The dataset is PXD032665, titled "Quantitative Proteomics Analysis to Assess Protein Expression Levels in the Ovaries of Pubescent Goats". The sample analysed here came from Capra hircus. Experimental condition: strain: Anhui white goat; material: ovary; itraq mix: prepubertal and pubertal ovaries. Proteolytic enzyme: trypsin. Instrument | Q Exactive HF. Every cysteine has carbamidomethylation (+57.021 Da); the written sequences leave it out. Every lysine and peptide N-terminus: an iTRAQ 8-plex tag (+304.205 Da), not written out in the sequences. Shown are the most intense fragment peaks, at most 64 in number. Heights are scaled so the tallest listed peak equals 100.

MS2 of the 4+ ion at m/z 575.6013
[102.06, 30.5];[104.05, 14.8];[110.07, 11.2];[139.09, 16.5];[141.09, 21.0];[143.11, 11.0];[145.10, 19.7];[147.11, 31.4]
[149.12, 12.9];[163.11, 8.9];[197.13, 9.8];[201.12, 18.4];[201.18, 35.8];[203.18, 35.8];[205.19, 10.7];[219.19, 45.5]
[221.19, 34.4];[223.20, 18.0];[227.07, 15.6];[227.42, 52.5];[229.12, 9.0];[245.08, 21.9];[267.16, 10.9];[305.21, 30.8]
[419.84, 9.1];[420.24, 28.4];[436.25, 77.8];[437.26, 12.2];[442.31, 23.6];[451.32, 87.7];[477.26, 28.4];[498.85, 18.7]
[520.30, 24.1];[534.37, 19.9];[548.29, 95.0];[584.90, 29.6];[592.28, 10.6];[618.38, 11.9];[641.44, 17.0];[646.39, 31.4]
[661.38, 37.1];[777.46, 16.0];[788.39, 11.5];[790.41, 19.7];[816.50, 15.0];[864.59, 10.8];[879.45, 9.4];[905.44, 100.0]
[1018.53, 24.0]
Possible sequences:
1. DGAIEDIITALKK, probability 99%
Elemental formula: C82[13C]21H179N24[15N]3O30; Monoisotopic mass: 2298.3927 Da; Explained intensity: 50%; Backbone bonds with an ion: 12 of 12; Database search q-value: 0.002; Taxon: Capra hircus; Measured neutral mass: 2298.376 Da; Stretches of unproven order: none
Fragment ions:
[102.06, 30.5] imm E;[104.05, 14.8] unknown;[110.07, 11.2] unknown;[139.09, 16.5] unknown;[141.09, 21.0] unknown;[143.11, 11.0] unknown;[145.10, 19.7] unknown;[147.11, 31.4] unknown
[149.12, 12.9] unknown;[163.11, 8.9] unknown;[197.13, 9.8] unknown;[201.12, 18.4] DI-CO internal;[201.18, 35.8] unknown;[203.18, 35.8] unknown;[205.19, 10.7] unknown;[219.19, 45.5] unknown
[221.19, 34.4] unknown;[223.20, 18.0] unknown;[227.07, 15.6] unknown;[227.42, 52.5] unknown;[229.12, 9.0] DI internal;[245.08, 21.9] unknown;[267.16, 10.9] unknown;[305.21, 30.8] whole tag
[419.84, 9.1] unknown;[420.24, 28.4] b1;[436.25, 77.8] unknown;[437.26, 12.2] unknown;[442.31, 23.6] y2++;[451.32, 87.7] y1;[477.26, 28.4] b2;[498.85, 18.7] y3++
[520.30, 24.1] a3;[534.37, 19.9] y4++;[548.29, 95.0] b3;[584.90, 29.6] y5++;[592.28, 10.6] unknown;[618.38, 11.9] unknown;[641.44, 17.0] y6++;[646.39, 31.4] unknown
[661.38, 37.1] b4;[777.46, 16.0] unknown;[788.39, 11.5] unknown;[790.41, 19.7] b5;[816.50, 15.0] unknown;[864.59, 10.8] unknown;[879.45, 9.4] unknown;[905.44, 100.0] b6
[1018.53, 24.0] b7